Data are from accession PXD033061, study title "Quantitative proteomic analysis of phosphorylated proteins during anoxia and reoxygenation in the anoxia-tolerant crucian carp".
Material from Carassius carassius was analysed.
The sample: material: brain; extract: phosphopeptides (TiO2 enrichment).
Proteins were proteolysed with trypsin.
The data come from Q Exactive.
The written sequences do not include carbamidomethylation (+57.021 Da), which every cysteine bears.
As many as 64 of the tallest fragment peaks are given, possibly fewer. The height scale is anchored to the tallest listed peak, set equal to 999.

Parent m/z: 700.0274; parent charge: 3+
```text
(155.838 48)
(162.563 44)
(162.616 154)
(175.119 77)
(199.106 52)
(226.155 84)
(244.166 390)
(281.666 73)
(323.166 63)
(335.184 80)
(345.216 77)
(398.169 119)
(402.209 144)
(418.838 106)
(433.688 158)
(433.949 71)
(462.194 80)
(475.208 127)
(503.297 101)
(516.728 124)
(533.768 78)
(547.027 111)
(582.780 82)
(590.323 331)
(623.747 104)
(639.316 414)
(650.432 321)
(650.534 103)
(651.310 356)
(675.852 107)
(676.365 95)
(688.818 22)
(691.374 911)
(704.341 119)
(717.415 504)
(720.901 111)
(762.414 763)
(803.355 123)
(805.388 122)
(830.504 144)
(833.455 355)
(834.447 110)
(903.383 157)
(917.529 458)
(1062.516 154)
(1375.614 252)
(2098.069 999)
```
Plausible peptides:
1. KHS(+79.97)PQHATTLSLSTLATPK, very high, 99%
Modifications: phosphorylation on S3
Molecular formula: C88H149N26O31P
Calculated mass: 2097.0620 Da
Error: -0.8 ppm
Residues the ladder does not order: K1-S3, P4-Q5, T8-L10, S13-A16, P18-K19
Ions assigned: precursor (2098.069), y7 (717.415), y9 (917.529), y2 (244.166), y16(2+) (833.455), b7(2+) (433.688), y8 (830.504), b8-H2O(2+) (475.208), b6(2+) (398.169), y14(2+) (720.901), y2-H2O (226.155), b3-H3PO4 (335.184), y3 (345.216)